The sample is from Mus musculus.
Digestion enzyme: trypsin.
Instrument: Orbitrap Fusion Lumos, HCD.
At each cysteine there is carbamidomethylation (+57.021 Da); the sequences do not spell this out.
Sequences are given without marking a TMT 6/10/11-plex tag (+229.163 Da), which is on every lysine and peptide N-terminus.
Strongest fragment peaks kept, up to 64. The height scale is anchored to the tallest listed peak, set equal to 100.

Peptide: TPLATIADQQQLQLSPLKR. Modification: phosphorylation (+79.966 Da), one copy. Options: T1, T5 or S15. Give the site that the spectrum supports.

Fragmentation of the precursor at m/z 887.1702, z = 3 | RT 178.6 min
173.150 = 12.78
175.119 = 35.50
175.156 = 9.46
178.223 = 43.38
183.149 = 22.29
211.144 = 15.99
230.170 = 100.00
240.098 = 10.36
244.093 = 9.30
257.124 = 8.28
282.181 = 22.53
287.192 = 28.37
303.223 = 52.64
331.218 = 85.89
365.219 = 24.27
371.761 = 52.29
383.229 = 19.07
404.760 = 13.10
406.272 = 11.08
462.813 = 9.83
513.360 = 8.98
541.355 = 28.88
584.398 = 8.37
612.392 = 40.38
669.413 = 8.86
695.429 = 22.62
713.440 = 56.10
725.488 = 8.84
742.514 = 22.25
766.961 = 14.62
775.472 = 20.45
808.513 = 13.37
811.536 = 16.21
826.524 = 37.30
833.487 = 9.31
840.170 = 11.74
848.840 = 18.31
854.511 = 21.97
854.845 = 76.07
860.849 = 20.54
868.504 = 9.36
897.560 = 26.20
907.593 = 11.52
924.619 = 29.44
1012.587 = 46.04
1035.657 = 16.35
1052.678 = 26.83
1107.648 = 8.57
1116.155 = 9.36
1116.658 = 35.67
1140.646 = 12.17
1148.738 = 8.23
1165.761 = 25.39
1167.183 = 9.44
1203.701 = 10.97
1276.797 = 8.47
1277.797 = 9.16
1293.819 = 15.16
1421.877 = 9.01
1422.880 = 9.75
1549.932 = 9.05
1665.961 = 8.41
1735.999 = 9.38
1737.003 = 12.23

The modified residue is S15: TPLATIADQQQLQLS[Phospho]PLKR. Ion(s) b5 at 713.440, b6 at 826.524 and b8 at 1012.587: match for S15, no match for T5. The evidence from b1 at 331.218, b5 at 713.440 and b8 at 1012.587 fits S15 and not T1.

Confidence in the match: high, 99%
Ions assigned:
  175.119 y1
  183.149 int. PL-CO
  211.144 int. PL
  230.170 intact tag
  244.093 int. DQ
  257.124 int. QQ
  282.181 int. PLA
  303.223 a1
  331.218 b1
  371.761 y4 2+
  383.229 int. PLAT
  406.272 y5-H3PO4 2+
  462.813 y6-H3PO4 2+
  513.360 a3
  541.355 b3
  584.398 a4
  612.392 b4
  695.429 b5-H2O
  713.440 b5
  725.488 y4-NH3
  742.514 y4
  775.472 y11-H3PO4 2+
  808.513 b6-H2O
  811.536 y5-H3PO4
  826.524 b6
  854.511 p-H3PO4 3+
  868.504 y13-H3PO4 2+
  897.560 b7
  924.619 y6-H3PO4
  1012.587 b8
  1052.678 y7-H3PO4
  1116.155 y18-H3PO4 2+
  1140.646 b9
  1165.761 y8-H3PO4
  1293.819 y9-H3PO4
  1421.877 y10-H3PO4
  1422.880 y10-H3PO4 M+1
  1549.932 y11-H3PO4
  1735.999 y13-H3PO4
  1737.003 y13-H3PO4 M+1